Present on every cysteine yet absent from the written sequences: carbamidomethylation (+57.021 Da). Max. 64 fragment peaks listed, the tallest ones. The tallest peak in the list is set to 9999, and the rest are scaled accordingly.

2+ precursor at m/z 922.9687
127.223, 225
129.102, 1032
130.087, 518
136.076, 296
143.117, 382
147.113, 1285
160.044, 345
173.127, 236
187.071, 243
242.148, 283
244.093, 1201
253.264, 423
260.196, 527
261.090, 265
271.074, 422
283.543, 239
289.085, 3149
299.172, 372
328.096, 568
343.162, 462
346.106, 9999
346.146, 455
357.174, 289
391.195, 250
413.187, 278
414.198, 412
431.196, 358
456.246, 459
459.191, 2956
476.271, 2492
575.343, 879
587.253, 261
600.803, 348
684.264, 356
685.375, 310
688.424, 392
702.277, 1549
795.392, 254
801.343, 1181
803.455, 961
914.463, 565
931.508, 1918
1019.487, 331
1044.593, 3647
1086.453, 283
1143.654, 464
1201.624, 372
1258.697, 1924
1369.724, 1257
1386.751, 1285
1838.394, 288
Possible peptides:
- (+27.99)-MEGLQDVIQDIVSEIK - 85%
Formula: C79H133N19O29S
Monoisotopic mass: 1843.9237 Da
Precursor error: -0.5 ppm
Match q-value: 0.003
Observed mass: 1843.923 Da
Peak annotations:
127.223, 225 <?>
129.102, 1032 <y1-H2O>
130.087, 518 <y1-NH3>
136.076, 296 <?>
143.117, 382 <?>
147.113, 1285 <y1>
160.044, 345 <b1>
173.127, 236 <?>
187.071, 243 <int(EG)>
242.148, 283 <int(LQ)>
244.093, 1201 <int(QD)>
253.264, 423 <?>
260.196, 527 <y2>
261.090, 265 <a2>
271.074, 422 <b2-H2O>
283.543, 239 <?>
289.085, 3149 <b2>
299.172, 372 <int(GLQ)>
328.096, 568 <b3-H2O>
343.162, 462 <int(QDV)>
346.106, 9999 <b3>
346.146, 455 <?>
357.174, 289 <int(LQD)>
391.195, 250 <?>
413.187, 278 <?>
414.198, 412 <int(GLQD)>
431.196, 358 <a4>
456.246, 459 <int(LQDV)>
459.191, 2956 <b4>
476.271, 2492 <y4>
575.343, 879 <y5>
587.253, 261 <b5>
600.803, 348 <?>
684.264, 356 <b6-H2O>
685.375, 310 <?>
688.424, 392 <y6>
702.277, 1549 <b6>
795.392, 254 <?>
801.343, 1181 <b7>
803.455, 961 <y7>
914.463, 565 <precursor-NH3 2+>
931.508, 1918 <y8>
1019.487, 331 <?>
1044.593, 3647 <y9>
1086.453, 283 <?>
1143.654, 464 <y10>
1201.624, 372 <?>
1258.697, 1924 <y11>
1369.724, 1257 <y12-NH3>
1386.751, 1285 <y12>
1838.394, 288 <?>

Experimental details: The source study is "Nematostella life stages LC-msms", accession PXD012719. The biological source of the sample is Nematostella vectensis. The proteins were cleaved with trypsin. Mass spectrometer Q Exactive, fragmentation HCD.